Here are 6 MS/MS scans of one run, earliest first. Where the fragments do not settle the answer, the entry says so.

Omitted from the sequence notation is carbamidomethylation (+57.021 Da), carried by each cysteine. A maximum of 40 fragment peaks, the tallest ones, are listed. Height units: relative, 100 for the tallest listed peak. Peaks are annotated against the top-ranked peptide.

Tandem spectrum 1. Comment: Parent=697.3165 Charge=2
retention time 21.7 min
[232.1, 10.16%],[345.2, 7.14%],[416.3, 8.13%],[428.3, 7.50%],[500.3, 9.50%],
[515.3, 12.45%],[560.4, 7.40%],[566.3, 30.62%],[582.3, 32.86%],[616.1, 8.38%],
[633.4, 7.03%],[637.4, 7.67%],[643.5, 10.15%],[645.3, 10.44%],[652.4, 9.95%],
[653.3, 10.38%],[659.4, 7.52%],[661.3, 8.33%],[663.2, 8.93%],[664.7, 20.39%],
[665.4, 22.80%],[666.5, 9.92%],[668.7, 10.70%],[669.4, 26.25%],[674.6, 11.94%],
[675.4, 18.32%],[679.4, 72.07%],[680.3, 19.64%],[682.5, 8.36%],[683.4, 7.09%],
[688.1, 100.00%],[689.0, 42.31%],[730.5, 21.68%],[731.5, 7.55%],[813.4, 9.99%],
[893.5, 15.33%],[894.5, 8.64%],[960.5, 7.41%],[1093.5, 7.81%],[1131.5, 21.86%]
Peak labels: nothing assigned
Match: no reliable match

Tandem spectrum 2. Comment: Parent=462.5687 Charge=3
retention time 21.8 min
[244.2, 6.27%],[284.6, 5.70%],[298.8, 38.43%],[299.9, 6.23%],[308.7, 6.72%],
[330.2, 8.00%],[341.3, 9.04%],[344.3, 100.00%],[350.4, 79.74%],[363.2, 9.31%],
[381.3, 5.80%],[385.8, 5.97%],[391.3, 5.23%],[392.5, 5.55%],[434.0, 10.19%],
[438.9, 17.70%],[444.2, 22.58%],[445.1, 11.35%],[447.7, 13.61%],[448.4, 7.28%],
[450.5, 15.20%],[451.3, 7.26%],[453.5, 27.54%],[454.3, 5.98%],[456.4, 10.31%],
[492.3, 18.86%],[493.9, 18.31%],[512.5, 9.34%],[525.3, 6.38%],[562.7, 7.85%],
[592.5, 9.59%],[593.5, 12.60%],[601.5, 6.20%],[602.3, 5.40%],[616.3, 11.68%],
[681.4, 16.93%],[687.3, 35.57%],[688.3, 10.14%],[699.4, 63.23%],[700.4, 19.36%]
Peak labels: {"444.2": "y4", "699.4": "y7", "350.4": "y7 2+", "385.8": "y8 2+", "616.3": "b5", "308.7": "b5 2+", "687.3": "b6", "344.3": "b6 2+", "681.4": "y7-H2O", "562.7": "b11-H2O 2+", "341.3": "y7-H2O 2+ or a3", "688.3": "b6 13C", "700.4": "y7 13C"}
Match: DRPSCAPSASIPK (firm, 99%)
Modified residues: only the fixed ones
Precursor error: +5.3 ppm
Intensity explained: 56%
Order not shown by the fragments: D1-C5, P7-A9, S10-K13

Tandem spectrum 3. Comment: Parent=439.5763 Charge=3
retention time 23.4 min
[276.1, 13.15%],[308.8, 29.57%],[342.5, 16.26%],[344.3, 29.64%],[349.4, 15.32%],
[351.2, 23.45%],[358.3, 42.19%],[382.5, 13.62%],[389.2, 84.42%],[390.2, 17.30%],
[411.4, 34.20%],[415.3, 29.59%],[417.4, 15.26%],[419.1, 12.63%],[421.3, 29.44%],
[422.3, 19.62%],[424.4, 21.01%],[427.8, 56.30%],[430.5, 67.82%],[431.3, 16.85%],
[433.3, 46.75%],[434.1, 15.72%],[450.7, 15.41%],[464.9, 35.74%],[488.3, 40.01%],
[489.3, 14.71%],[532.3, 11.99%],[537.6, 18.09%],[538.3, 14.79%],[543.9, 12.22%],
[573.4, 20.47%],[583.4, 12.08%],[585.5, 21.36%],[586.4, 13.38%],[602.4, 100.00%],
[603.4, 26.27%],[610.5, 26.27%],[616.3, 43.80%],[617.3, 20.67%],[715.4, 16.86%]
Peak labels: {"616.3": "y6", "308.8": "y6 2+", "715.4": "y7", "358.3": "y7 2+", "344.3": "b3", "602.4": "b5", "351.2": "b6 2+", "603.4": "b5 13C", "617.3": "y6 13C"}
Match: KSQEEVEVAGIK (speculative, 35%) or DCLVATIHFLK (speculative, 10%)

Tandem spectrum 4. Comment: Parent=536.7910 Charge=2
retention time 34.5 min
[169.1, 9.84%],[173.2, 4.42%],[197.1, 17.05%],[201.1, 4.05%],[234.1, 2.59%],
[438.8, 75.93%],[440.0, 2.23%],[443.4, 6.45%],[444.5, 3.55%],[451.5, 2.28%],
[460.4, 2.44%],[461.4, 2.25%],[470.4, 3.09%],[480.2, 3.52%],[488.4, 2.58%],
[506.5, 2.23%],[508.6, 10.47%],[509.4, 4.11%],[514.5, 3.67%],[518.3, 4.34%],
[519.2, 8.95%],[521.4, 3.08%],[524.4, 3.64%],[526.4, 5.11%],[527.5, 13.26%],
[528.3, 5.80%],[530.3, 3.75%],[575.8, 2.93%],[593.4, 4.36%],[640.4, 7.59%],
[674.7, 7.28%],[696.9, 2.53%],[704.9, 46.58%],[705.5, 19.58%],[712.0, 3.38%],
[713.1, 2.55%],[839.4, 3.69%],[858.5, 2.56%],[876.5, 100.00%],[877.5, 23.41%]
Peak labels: nothing assigned
Match: no confident match

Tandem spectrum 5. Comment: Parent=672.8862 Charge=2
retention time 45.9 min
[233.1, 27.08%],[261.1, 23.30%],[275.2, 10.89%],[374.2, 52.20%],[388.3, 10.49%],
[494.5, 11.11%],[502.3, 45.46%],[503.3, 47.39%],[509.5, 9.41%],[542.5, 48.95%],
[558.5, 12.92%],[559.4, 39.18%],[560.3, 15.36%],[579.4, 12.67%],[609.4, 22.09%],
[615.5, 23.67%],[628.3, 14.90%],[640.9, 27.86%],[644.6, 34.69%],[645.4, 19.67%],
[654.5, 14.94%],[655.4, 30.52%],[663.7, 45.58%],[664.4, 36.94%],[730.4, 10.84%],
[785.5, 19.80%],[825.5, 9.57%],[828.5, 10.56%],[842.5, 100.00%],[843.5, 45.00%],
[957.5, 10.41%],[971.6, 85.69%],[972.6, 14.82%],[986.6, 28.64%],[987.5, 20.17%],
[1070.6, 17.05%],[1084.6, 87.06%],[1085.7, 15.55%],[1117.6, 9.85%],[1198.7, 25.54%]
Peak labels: nothing assigned
Match: no peptide assigned

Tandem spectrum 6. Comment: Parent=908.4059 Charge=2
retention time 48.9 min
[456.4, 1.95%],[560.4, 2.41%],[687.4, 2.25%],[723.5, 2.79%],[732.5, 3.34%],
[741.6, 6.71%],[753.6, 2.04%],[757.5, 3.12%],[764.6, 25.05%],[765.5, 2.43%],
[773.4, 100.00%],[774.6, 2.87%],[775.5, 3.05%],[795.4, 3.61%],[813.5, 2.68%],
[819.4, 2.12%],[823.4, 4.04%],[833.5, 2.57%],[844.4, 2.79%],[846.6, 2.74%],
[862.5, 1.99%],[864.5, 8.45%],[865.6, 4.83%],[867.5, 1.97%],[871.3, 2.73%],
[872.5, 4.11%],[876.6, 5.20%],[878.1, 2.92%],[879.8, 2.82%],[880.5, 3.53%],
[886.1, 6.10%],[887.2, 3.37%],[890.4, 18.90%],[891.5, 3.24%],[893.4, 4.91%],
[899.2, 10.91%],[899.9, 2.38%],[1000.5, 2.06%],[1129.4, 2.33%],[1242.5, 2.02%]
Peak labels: nothing assigned
Match: unidentified

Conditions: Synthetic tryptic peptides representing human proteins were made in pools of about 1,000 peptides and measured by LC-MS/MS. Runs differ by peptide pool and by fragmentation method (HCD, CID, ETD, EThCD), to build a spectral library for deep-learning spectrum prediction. Conditions of this sample: run type: standard; material: synthetic tryptic peptide pool. How were the spectra acquired? On Orbitrap Fusion ETD, using CID. The fragment scans are low resolution (about ±0.5 m/z). Origin: chemical peptide synthesis.